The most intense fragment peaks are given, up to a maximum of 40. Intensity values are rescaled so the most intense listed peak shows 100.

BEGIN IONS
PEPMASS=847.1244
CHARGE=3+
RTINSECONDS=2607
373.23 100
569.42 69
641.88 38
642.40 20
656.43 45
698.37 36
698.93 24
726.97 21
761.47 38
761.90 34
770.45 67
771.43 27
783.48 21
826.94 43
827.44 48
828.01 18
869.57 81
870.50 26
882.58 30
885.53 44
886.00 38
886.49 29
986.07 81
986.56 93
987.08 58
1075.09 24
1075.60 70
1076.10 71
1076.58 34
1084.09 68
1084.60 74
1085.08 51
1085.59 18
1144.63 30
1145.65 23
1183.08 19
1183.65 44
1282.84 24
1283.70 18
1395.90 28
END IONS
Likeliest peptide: (pyro)-QYAKPVIVATEVLGSMVNSPVPTR
Match probability: 99%
Formula: C114H187N29O34S
Calculated monoisotopic mass: 2538.3516 Da
Mass error: -0.1 ppm
Bonds covered: 12 of 23
Protein match: Pyruvate kinase (Blon_1745, B7GSZ0)
Neutral mass: 2538.351 Da
Peak assignments:
373.23,y3
569.42,y5
656.43,y6
770.45,y7
869.57,y8
1144.63,y11
783.48,b7
882.58,b8
1183.65,b11
1282.84,b12
641.88,b12++
1395.90,b13
698.37,b13++
726.97,b14++
885.53,b17++
986.07,b19++
1084.09,b21++
1183.08,b23++
761.47,b15-H2O++
826.94,b16-H2O++
1075.09,b21-H2O++
771.43,y7 M+1
870.50,y8 M+1
1145.65,y11 M+1
1283.70,b12 M+1

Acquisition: The study covers Bifidobacterium longum subsp. infantis and Bifidobacterium longum subsp. infantis ATCC 15697 = JCM 1222 = DSM 20088. Conditions of this sample: strain: ATCC 15697 (UMA 272); material: cells; medium: modified MRS with L-cysteine 0.03% only; time: mid-exponential phase. Proteolysis was carried out with trypsin. The instrument in this experiment was Orbitrap Fusion. Low-resolution MS/MS; allow 0.5 m/z on fragment masses.